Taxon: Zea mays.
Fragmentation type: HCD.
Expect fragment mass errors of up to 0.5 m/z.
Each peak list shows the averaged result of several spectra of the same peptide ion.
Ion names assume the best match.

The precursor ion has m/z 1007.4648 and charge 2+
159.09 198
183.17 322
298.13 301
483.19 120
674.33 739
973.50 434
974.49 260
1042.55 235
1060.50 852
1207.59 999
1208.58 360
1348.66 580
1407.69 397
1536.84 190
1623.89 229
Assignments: Imm-W 159.09 | y6 674.33 | y8 973.50 | y8 13C 974.49 | y9-18 1042.55 | y9 1060.50 | y10 1207.59 | y10 13C 1208.58 | y12 1407.69 | y13 1536.84 | y14 1623.89
Best candidate: GDM[+15.9949]ASESLFSWLGDDVLR
Est. probability: 0.90
Molecular formula: C87H132N22O31S; Explained intensity: 79%; Cleavages seen: 7 of 17; Order not shown by the fragments: G1-A4, S7-L8, W11-L12, G13-R18